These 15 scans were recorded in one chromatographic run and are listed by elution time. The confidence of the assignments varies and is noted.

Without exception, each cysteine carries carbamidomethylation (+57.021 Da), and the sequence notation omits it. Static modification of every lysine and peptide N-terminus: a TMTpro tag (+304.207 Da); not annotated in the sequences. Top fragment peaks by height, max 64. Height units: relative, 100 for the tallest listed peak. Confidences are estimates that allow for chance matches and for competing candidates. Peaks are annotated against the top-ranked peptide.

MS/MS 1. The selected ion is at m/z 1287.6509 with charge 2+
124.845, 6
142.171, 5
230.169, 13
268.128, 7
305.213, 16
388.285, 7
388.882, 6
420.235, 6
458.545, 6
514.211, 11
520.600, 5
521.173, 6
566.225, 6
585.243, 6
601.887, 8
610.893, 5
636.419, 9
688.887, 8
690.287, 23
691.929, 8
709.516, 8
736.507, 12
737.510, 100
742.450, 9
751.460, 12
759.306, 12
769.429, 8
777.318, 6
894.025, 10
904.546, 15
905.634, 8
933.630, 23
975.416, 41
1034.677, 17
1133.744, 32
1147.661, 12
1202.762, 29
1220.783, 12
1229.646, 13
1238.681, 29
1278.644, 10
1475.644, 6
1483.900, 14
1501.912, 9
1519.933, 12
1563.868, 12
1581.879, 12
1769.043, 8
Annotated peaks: 690.287 y7; 777.318 y8; 975.416 y10; 737.510 b1; 933.630 b3; 1034.677 b4; 1133.744 b5; 1220.783 b6; 759.306 y8-H2O; 1202.762 b6-H2O; 1501.912 b9-H3PO4; 1581.879 b9-H2O; 751.460 b9-H3PO4²⁺; 894.025 b12-H3PO4²⁺; 709.516 a1; 905.634 a3; 1278.644 p-H2O²⁺; 514.211 internal PTEGE; 585.243 internal PTEGEA; 305.213 intact tag
First choice: KPVTVSPTT(ph)PTSPTEGEAS
Estimated confidence: 35%
Other candidates: KPVTVS(ph)PTTPTSPTEGEAS (prob. 25%); KPVTVSPT(ph)TPTSPTEGEAS (prob. 25%)
Taxon: Homo sapiens; Precursor neutral mass: 2573.287 Da

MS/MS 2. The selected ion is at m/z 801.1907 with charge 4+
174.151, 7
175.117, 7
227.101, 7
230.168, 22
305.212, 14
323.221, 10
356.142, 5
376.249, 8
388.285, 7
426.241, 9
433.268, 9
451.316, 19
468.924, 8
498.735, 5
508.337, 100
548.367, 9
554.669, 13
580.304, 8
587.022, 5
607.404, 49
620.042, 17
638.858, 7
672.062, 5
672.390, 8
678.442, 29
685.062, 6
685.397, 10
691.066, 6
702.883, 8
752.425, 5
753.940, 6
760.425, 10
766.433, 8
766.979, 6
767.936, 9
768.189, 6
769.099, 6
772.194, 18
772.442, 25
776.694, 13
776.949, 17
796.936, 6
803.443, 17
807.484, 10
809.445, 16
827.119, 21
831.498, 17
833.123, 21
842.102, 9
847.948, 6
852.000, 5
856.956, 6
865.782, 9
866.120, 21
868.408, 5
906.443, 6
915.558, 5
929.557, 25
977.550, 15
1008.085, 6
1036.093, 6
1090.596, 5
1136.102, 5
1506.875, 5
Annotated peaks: 451.316 y1; 508.337 y2; 607.404 y3; 678.442 y4; 807.484 y5; 1090.596 y8; 766.979 b5²⁺; 831.498 b6²⁺; 554.669 b6³⁺; 587.022 b7³⁺; 929.557 b8²⁺; 620.042 b8³⁺; 842.102 b14³⁺; 865.782 b15³⁺; 1036.093 b11-H3PO4²⁺; 776.694 p-H3PO4⁴⁺; 796.936 p-NH3⁴⁺; 227.101 internal EP; 356.142 internal EEP; 305.212 intact tag; 776.949 p-H3PO4⁴⁺ M+1; 866.120 b15³⁺ M+1
First choice: KFSKEEPVSS(ph)GPEEAVGK
Estimated confidence: 55%
Other candidates: KFSKEEPVS(ph)SGPEEAVGK (prob. 45%)
Taxon: Homo sapiens; Precursor neutral mass: 3200.734 Da

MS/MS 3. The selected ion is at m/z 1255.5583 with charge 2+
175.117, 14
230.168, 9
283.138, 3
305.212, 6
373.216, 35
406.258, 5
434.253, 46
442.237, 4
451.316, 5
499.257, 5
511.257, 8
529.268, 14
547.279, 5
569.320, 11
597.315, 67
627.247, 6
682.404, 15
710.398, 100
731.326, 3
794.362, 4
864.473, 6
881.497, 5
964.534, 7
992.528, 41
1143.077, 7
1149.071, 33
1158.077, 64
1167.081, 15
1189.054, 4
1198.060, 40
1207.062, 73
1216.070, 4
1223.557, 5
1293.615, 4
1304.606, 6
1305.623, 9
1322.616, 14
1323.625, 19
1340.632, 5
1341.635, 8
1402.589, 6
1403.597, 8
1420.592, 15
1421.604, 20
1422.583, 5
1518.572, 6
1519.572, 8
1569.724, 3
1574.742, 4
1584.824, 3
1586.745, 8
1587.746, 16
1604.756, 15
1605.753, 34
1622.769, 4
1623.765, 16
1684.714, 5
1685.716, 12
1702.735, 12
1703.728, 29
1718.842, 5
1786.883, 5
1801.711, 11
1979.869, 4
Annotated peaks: 175.117 y1; 373.216 y3; 627.247 y5; 1518.572 y13; 434.253 b1; 597.315 b2; 710.398 b3; 864.473 b5; 992.528 b6; 442.237 y4-H3PO4; 529.268 y5-H3PO4; 731.326 y7-H3PO4; 1420.592 y13-H3PO4; 1702.735 y16-H3PO4; 406.258 a1; 569.320 a2; 682.404 a3; 964.534 a6; 283.138 internal PGQ; 305.212 intact tag; 1421.604 y13-H3PO4 M+1; 1519.572 y13 M+1
First choice: EYIPGQPPLS(ph)QSSDSS(ph)PTR
Estimated confidence: 50%
Other candidates: EYIPGQPPLSQS(ph)SDSS(ph)PTR (prob. 40%)
Taxon: Homo sapiens; Precursor neutral mass: 2509.102 Da

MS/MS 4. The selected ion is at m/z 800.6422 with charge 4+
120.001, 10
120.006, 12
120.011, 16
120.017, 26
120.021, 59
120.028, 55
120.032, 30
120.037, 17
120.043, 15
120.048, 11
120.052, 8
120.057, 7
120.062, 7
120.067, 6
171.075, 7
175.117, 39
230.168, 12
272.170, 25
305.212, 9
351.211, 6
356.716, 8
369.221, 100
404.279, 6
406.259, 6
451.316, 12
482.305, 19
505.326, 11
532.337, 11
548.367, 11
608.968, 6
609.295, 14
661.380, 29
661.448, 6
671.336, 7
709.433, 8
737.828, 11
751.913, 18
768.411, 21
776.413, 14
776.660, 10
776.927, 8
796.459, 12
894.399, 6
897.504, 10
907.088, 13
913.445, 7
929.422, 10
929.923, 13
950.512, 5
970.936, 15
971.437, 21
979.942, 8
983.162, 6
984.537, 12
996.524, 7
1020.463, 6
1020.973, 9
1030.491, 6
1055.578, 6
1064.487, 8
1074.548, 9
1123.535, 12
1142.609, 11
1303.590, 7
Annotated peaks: 175.117 y1; 272.170 y2; 369.221 y3; 482.305 y4; 709.433 y6; 796.459 y7; 897.504 y8; 984.537 y9; 1055.578 y10; 1142.609 y11; 406.259 b1; 505.326 b2; 737.828 b10²⁺; 929.422 b15²⁺; 979.942 b16²⁺; 351.211 y3-H2O; 661.380 b4-H3PO4; 1123.535 b8-H3PO4; 970.936 b16-H2O²⁺; 971.437 b16-NH3²⁺; 1020.463 b17-H2O²⁺; 1020.973 b17-NH3²⁺; 1064.487 b18-NH3²⁺; 305.212 intact tag; 929.923 b15²⁺ M+1
First choice: TVSS(ph)PPTS(ph)PRPGSAATVSASTSNIIPPR
Estimated confidence: 65%
Other candidates: TVS(ph)SPPTS(ph)PRPGSAATVSASTSNIIPPR (prob. 20%); TVSS(ph)PPT(ph)SPRPGSAATVSASTSNIIPPR (prob. 5%)
Taxon: Homo sapiens; Precursor neutral mass: 3198.540 Da

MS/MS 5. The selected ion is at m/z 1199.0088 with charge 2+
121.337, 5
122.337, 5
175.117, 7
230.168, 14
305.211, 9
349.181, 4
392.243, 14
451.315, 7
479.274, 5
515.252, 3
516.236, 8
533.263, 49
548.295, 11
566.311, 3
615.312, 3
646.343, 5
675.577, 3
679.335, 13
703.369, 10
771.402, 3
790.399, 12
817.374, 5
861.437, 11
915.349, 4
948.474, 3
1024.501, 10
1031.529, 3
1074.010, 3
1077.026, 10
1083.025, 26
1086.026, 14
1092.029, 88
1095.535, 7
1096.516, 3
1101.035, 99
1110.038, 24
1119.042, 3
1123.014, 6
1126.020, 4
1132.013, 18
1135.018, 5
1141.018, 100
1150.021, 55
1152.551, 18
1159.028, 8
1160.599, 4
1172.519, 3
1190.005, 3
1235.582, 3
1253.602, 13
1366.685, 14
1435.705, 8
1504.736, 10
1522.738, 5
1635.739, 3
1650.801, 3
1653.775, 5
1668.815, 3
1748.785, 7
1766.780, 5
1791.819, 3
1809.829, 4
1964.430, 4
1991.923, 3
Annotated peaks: 175.117 y1; 349.181 y3; 533.263 y5; 646.343 y6; 703.369 y7; 790.399 y8; 861.437 y9; 1024.501 y10; 1095.535 y11; 1152.551 y12; 1253.602 y13; 1366.685 y14; 392.243 b1; 479.274 b2; 515.252 y5-H2O; 516.236 y5-NH3; 1235.582 y13-H2O; 1435.705 y15-H3PO4; 1522.738 y16-H3PO4; 1653.775 y17-H3PO4; 548.295 b3-H3PO4; 679.335 b4-H3PO4; 1766.780 b15-H3PO4; 1150.021 p-H3PO4²⁺; 1190.005 p-H2O²⁺; 305.211 intact tag
First choice: SSS(ph)MSS(ph)LTGAYASGIPSSSR
Estimated confidence: 80%
Other candidates: SSS(ph)MS(ph)SLTGAYASGIPSSSR (prob. 15%)
Taxon: Homo sapiens; Precursor neutral mass: 2396.003 Da

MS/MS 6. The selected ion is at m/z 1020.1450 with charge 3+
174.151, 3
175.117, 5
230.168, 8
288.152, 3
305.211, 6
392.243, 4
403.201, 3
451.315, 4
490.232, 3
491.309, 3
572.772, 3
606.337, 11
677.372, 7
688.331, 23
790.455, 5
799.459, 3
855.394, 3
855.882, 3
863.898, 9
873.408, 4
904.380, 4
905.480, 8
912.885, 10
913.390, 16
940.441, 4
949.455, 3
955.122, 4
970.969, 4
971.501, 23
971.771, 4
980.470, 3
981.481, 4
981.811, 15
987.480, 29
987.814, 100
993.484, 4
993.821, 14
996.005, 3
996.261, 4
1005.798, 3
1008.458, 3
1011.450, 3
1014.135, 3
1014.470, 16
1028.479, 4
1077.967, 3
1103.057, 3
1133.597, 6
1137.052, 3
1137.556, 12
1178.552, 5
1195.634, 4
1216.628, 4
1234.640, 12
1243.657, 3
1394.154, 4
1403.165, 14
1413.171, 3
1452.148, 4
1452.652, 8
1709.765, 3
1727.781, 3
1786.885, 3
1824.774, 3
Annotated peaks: 175.117 y1; 403.201 y4; 490.232 y5; 688.331 y7; 1824.774 y18; 912.885 y18²⁺; 392.243 b1; 491.309 b2; 606.337 b3; 677.372 b4; 790.455 b5; 905.480 b6; 1133.597 b8; 1234.640 b9; 572.772 y12-H3PO4²⁺; 863.898 y18-H3PO4²⁺; 904.380 y18-NH3²⁺; 970.969 y20-H3PO4²⁺; 1011.450 y20-NH3²⁺; 1028.479 y21-H3PO4²⁺; 1216.628 b9-H2O; 1137.052 b20-H3PO4²⁺; 987.480 p-H3PO4³⁺; 1014.135 p-H2O³⁺; 1014.470 p-NH3³⁺; 305.211 intact tag; 913.390 y18²⁺ M+1
First choice: SVDALDDLTPPSTAESGSRS(ph)PTSNGGR
Estimated confidence: 75%
Other candidates: SVDALDDLTPPSTAES(ph)GSRSPTSNGGR (prob. 10%); SVDALDDLTPPSTAESGS(ph)RSPTSNGGR (prob. 10%)
Taxon: Homo sapiens; Precursor neutral mass: 3057.413 Da

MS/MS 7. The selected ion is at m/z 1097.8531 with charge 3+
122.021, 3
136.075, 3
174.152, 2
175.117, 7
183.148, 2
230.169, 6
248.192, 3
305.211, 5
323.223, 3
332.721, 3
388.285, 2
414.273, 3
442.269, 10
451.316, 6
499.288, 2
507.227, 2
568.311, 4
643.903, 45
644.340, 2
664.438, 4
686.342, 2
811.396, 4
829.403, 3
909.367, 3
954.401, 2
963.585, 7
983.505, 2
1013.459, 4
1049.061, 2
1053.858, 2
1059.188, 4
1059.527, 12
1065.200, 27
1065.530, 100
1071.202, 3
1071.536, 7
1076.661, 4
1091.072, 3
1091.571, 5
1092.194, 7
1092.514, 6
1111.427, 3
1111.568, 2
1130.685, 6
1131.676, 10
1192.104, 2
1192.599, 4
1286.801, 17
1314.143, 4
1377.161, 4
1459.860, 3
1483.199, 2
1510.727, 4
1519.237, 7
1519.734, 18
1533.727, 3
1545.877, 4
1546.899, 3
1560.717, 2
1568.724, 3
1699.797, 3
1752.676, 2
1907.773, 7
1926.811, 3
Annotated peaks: 175.117 y1; 664.438 y3; 332.721 y3²⁺; 963.585 y6; 1076.661 y7; 1286.801 y9; 643.903 y9²⁺; 1545.877 y12; 1091.072 y17²⁺; 1192.104 y19²⁺; 442.269 b1; 499.288 b2; 909.367 b6; 1111.427 b8; 568.311 b3-H3PO4; 811.396 b6-H3PO4; 1013.459 b8-H3PO4; 507.227 b8-H3PO4²⁺; 1907.773 b16-H3PO4; 954.401 b16-H3PO4²⁺; 414.273 a1; 1065.200 p-H3PO4³⁺; 136.075 immonium Y; 305.211 intact tag; 1091.571 y17²⁺ M+1; 1192.599 y19²⁺ M+1
First choice: HGS(ph)GADSDYENTQSGDPLLGLEGKR
Estimated confidence: 80%
Other candidates: HGSGADS(ph)DYENTQSGDPLLGLEGKR (prob. 5%)
Precursor neutral mass: 3290.537 Da

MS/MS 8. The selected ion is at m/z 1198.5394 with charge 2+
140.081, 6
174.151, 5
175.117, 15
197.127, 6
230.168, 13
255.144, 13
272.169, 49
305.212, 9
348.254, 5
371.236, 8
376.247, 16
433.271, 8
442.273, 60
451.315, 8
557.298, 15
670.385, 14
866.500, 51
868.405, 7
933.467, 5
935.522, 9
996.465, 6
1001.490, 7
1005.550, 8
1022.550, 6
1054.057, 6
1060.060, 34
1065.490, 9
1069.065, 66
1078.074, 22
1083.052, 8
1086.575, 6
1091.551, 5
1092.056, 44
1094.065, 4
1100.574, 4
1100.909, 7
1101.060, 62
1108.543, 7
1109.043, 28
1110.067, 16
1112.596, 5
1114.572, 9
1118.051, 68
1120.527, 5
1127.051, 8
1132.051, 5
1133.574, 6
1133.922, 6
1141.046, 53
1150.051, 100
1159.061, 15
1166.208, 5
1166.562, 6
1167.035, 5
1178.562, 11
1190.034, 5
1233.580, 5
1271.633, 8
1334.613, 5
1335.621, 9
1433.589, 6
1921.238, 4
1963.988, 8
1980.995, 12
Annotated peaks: 175.117 y1; 272.169 y2; 371.236 y3; 442.273 y4; 557.298 y5; 670.385 y6; 866.500 y8; 1120.527 y10; 376.247 b1; 433.271 b2; 868.405 b6; 996.465 b7; 255.144 y2-NH3; 935.522 y9-H3PO4; 1022.550 y10-H3PO4; 1065.490 b8-H3PO4; 1178.562 b9-H3PO4; 348.254 a1; 305.212 intact tag
First choice: AGM(ox)SSNQS(ph)ISS(ph)PVLDAVPR
Estimated confidence: 95%
Theoretical neutral mass: 2395.0816 Da; Taxon: Homo sapiens; Precursor neutral mass: 2395.064 Da

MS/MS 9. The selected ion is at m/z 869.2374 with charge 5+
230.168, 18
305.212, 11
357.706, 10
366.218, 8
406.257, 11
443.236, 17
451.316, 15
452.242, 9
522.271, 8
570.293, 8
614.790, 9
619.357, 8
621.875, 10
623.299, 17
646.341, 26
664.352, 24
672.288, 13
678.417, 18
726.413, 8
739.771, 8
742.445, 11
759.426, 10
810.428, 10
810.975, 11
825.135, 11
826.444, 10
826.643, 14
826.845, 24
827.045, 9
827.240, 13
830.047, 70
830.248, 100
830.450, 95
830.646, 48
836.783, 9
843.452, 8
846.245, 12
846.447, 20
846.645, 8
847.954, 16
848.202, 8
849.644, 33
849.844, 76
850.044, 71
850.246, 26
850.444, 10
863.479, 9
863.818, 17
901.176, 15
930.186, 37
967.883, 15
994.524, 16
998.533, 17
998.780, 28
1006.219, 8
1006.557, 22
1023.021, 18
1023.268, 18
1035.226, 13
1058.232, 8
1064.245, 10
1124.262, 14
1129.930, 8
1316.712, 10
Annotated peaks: 451.316 y1; 621.875 y5²⁺; 678.417 y6²⁺; 742.445 y7²⁺; 810.975 y8²⁺; 825.135 y12³⁺; 863.479 y13³⁺; 901.176 y14³⁺; 930.186 y15³⁺; 967.883 y16³⁺; 1006.219 y17³⁺; 1035.226 y18³⁺; 406.257 b1; 664.352 b4; 646.341 b4-H2O; 759.426 b5-H2O; 849.644 p-H3PO4⁵⁺; 305.212 intact tag; 849.844 p-H3PO4⁵⁺ M+1; 850.044 p-H3PO4⁵⁺ M+2; 850.246 p-H3PO4⁵⁺ M+3; 863.818 y13³⁺ M+1; 1006.557 y17³⁺ M+1
First choice: TGSNIS(ph)GAS(ph)SDISLDEQYKHQLEETKK
Estimated confidence: 45%
Other candidates: TGSNIS(ph)GASS(ph)DISLDEQYKHQLEETKK (prob. 40%); something else (prob. 15%)
Precursor neutral mass: 4341.151 Da

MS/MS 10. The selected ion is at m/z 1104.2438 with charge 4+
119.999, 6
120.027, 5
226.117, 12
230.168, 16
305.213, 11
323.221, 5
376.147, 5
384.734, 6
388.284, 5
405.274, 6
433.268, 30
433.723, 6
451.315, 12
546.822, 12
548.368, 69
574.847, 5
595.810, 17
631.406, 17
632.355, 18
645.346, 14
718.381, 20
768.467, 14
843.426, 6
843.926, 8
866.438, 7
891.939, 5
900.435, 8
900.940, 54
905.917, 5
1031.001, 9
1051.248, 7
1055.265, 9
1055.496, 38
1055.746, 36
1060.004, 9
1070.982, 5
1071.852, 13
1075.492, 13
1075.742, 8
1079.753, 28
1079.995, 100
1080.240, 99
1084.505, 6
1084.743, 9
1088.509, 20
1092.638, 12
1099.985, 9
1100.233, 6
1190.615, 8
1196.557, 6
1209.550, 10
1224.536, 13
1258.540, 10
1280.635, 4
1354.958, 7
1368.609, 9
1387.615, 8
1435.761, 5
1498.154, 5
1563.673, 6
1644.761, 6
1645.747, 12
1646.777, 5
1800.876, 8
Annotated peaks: 451.315 y1; 548.368 y2; 866.438 y4; 433.723 y4²⁺; 1190.615 y7; 595.810 y7²⁺; 433.268 b1; 645.346 b3; 574.847 b5²⁺; 632.355 b6²⁺; 1435.761 b8; 718.381 b8²⁺; 843.426 b10²⁺; 1800.876 b11; 900.940 b11²⁺; 1031.001 b13²⁺; 1088.509 b14²⁺; 631.406 y3-H3PO4; 768.467 y4-H3PO4; 384.734 y4-H3PO4²⁺; 1092.638 y7-H3PO4; 546.822 y7-H3PO4²⁺; 1070.982 y15-H3PO4²⁺; 1258.540 y18-H3PO4²⁺; 891.939 b11-H2O²⁺; 1079.995 b14-NH3²⁺; 1196.557 b16-H3PO4²⁺; 1498.154 b21-H3PO4²⁺; 1563.673 b22-H3PO4²⁺; 405.274 a1; 1099.985 p-NH3⁴⁺; 226.117 internal PQ; 376.147 internal YDP; 305.213 intact tag; 843.926 b10²⁺ M+1; 1100.233 p-NH3⁴⁺ M+1
First choice: QPDAKDGDSYDPYDFS(ph)DTEEEMPQVHT(ph)PK
Estimated confidence: 80%
Other candidates: QPDAKDGDSYDPYDFSDT(ph)EEEMPQVHT(ph)PK (prob. 15%)
Taxon: Homo sapiens; Precursor neutral mass: 4412.946 Da

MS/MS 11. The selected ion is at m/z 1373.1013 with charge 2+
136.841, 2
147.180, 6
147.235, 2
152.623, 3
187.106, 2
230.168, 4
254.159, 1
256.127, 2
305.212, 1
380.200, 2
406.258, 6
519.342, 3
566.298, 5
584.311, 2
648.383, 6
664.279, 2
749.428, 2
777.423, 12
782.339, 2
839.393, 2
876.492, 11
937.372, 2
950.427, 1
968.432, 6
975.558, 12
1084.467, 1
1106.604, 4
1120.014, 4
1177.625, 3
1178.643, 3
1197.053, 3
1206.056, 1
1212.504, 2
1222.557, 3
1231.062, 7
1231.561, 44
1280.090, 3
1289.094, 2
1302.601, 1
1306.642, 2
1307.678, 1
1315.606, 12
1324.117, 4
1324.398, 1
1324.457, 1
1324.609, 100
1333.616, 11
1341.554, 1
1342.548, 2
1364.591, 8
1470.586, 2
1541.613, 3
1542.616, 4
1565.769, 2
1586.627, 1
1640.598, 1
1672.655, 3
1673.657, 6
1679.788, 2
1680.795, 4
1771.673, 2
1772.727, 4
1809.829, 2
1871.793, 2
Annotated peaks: 187.106 y2; 664.279 y6; 937.372 y9; 406.258 b1; 519.342 b2; 648.383 b3; 777.423 b4; 876.492 b5; 975.558 b6; 1106.604 b7; 1177.625 b8; 1679.788 b12; 256.127 y3-H3PO4; 566.298 y6-H3PO4; 839.393 y9-H3PO4; 968.432 y10-H3PO4; 1212.504 y12-H3PO4; 1341.554 y13-H3PO4; 1470.586 y14-H3PO4; 1541.613 y15-H3PO4; 1672.655 y16-H3PO4; 1231.062 b20-H3PO4²⁺; 749.428 a4; 1324.117 p-H3PO4²⁺; 1364.591 p-NH3²⁺; 305.212 intact tag; 1342.548 y13-H3PO4 M+1; 1542.616 y15-H3PO4 M+1; 1673.657 y16-H3PO4 M+1; 1680.795 b12 M+1
First choice: TLEEVVMAEEEDEGTDRPGS(ph)PA
Estimated confidence: 95%
Theoretical neutral mass: 2744.2060 Da; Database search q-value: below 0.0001; Taxon: Homo sapiens; Precursor neutral mass: 2744.188 Da

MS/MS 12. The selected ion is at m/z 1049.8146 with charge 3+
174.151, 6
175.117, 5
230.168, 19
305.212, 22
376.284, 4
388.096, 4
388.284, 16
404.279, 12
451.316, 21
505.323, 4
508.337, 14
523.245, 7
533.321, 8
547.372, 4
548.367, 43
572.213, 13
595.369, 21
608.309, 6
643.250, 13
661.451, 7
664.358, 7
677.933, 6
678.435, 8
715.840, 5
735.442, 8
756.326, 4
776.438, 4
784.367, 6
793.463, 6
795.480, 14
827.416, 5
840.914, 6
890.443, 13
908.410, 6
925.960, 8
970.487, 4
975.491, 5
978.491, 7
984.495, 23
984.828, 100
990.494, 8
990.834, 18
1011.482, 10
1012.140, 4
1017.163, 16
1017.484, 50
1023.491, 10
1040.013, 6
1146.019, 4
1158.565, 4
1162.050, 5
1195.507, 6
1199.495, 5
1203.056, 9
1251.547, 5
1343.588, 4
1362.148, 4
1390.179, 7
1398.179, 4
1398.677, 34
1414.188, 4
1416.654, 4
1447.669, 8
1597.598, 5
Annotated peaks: 451.316 y1; 548.367 y2; 661.451 y3; 547.372 y4²⁺; 677.933 y6²⁺; 735.442 y7²⁺; 404.279 b1; 533.321 b2; 664.358 b3; 827.416 b4; 1251.547 b16-H3PO4²⁺; 376.284 a1; 505.323 a2; 305.212 intact tag; 678.435 y6²⁺ M+1
First choice: VEMYS(ph)GS(ph)DDDDDFNKLPK
Estimated confidence: 90%
Other candidates: VEMY(ph)S(ph)GSDDDDDFNKLPK (prob. 5%); VEMY(ph)SGS(ph)DDDDDFNKLPK (prob. 5%)
Theoretical neutral mass: 3146.4378 Da; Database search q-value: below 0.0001; Taxon: Homo sapiens; Precursor neutral mass: 3146.422 Da

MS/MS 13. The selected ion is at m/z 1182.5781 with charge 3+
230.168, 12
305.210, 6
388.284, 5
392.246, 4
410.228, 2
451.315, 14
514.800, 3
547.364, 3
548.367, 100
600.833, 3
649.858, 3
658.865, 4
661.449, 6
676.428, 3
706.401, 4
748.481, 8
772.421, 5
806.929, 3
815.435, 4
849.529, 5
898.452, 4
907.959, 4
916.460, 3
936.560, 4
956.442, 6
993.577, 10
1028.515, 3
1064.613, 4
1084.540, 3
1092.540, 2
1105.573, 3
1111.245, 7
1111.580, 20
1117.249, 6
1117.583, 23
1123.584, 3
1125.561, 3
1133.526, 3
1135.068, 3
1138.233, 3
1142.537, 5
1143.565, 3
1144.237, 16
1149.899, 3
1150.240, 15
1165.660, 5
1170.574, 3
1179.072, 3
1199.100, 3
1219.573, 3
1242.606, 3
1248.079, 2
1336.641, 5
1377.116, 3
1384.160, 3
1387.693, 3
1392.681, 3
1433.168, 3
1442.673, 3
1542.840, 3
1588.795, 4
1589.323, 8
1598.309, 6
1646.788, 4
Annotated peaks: 451.315 y1; 548.367 y2; 661.449 y3; 748.481 y4; 849.529 y5; 936.560 y6; 993.577 y7; 1064.613 y8; 1165.660 y9; 392.246 b1; 649.858 b6-H3PO4²⁺; 706.401 b7-H3PO4²⁺; 1542.840 b8-H3PO4; 815.435 b9-H3PO4²⁺; 956.442 b11-H3PO4²⁺; 1149.899 p-H3PO4³⁺; 305.210 intact tag
First choice: SFS(ph)KEELMSS(ph)DLEETAGSTSIPK
Estimated confidence: 70%
Other candidates: SFS(ph)KEELMS(ph)SDLEETAGSTSIPK (prob. 10%); SFSKEELMS(ph)S(ph)DLEETAGSTSIPK (prob. 5%); S(ph)FSKEELMSS(ph)DLEETAGSTSIPK (prob. 5%)
Taxon: Homo sapiens; Precursor neutral mass: 3544.712 Da

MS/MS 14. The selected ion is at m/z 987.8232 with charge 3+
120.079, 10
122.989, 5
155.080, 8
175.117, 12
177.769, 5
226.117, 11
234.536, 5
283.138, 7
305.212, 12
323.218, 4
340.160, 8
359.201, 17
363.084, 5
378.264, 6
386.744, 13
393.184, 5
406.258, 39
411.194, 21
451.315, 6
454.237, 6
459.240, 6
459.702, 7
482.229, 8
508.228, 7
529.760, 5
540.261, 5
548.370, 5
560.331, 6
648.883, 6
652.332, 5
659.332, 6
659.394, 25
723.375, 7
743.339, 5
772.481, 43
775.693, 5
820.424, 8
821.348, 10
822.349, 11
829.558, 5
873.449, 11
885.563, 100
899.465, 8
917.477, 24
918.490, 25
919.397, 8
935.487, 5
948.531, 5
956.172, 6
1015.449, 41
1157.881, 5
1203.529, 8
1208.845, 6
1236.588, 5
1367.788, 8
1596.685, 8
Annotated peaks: 175.117 y1; 359.201 y3; 821.348 y7; 459.702 y8²⁺; 1015.449 y9; 508.228 y9²⁺; 1203.529 y11; 406.258 b1; 560.331 b3; 659.394 b4; 772.481 b5; 885.563 b6; 723.375 y7-H3PO4; 820.424 y8-H3PO4; 917.477 y9-H3PO4; 459.240 y9-H3PO4²⁺; 1236.588 y12-H3PO4; 378.264 a1; 155.080 internal PG; 226.117 internal PGA; 283.138 internal PGAG; 340.160 internal PGAGG; 411.194 internal PGAGGA; 120.079 immonium F; 305.212 intact tag
First choice: TPGVLLPGAGGAAGFGMTSPPPPTS(ph)PSR
Estimated confidence: 85%
Other candidates: TPGVLLPGAGGAAGFGMTSPPPPT(ph)SPSR (prob. 5%)
Theoretical neutral mass: 2960.4792 Da; Precursor neutral mass: 2960.448 Da

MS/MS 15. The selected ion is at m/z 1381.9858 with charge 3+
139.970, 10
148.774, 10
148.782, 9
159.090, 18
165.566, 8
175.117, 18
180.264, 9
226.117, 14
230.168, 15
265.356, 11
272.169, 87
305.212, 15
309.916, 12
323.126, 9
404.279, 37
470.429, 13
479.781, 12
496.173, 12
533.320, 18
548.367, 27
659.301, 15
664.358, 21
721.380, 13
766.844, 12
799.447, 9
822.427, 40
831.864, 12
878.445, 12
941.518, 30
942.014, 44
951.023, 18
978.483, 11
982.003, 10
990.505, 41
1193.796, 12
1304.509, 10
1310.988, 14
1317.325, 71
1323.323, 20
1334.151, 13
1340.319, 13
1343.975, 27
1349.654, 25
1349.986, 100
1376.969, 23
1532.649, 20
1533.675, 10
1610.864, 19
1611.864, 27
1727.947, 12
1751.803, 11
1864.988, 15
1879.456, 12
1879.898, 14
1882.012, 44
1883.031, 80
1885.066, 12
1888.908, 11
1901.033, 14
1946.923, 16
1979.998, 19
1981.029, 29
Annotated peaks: 175.117 y1; 272.169 y2; 1979.998 y14; 990.505 y14²⁺; 404.279 b1; 533.320 b2; 664.358 b3; 721.380 b4; 822.427 b5; 1532.649 b11; 1882.012 y14-H3PO4; 941.518 y14-H3PO4²⁺; 978.483 b7-H3PO4; 159.090 immonium W; 305.212 intact tag; 942.014 y14-H3PO4²⁺ M+1; 1883.031 y14-H3PO4 M+1
First choice: VEMGTSS(ph)QNDVDMSWIPQETLNQINKAS(ph)PR
Estimated confidence: 40%
Other candidates: VEMGTS(ph)SQNDVDMSWIPQETLNQINKAS(ph)PR (prob. 40%); VEMGTSSQNDVDMS(ph)WIPQETLNQINKAS(ph)PR (prob. 5%); something else (prob. 15%)
Precursor neutral mass: 4142.936 Da

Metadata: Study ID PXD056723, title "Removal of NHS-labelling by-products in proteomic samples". Organisms in this study: Homo sapiens and Bos taurus. Tryptic digests labelled with TMTpro, quenched/treated with Tris, hydroxylamine or methylamine (or methanol, ammonium hydroxide for protein mix, 3 h); channels pooled and phosphopeptides enriched with magnetic Zr IMAC beads; LC-MS/MS on Orbitrap Ascend. Enzymatic digestion was performed using trypsin. Fragmentation was carried out by HCD, with Orbitrap Ascend as the instrument.